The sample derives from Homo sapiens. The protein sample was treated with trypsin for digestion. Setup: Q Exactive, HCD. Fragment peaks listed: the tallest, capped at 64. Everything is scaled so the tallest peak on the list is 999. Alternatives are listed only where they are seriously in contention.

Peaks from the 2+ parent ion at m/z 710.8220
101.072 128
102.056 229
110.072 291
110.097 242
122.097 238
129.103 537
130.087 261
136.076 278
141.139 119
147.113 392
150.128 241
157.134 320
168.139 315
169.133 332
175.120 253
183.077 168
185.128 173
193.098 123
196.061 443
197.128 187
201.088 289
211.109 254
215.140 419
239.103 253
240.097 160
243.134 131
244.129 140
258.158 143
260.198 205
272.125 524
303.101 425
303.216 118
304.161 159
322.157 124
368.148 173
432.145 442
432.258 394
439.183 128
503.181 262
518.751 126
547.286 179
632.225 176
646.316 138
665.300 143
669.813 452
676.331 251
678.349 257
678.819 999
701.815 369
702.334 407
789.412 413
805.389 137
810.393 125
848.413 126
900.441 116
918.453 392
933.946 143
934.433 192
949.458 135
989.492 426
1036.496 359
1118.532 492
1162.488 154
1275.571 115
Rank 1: [Delta:H(2)C(2)]-EM[Oxidation]EAELEDERK (0.90)
Theoretical neutral mass: 1419.6188 Da
Precursor mass error: +7.5 ppm
Matched intensity: 44%
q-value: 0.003
Neutral mass: 1419.629 Da
Identified fragments:
Imm-E: 102.056
y1-H2O: 129.103
y1-NH3: 130.087
y1: 147.113
b2-CH4SO: 239.103
b2: 303.101
y2: 303.216
b3-CH4SO: 368.148
b3: 432.145
y3: 432.258
b4-CH4SO: 439.183
b4: 503.181
y4: 547.286
b5: 632.225
y5: 676.331
p-CH4SO++: 678.819
p-H2O++: 701.815
y6: 789.412
y7-H2O: 900.441
y7: 918.453
y8: 989.492
y9: 1118.532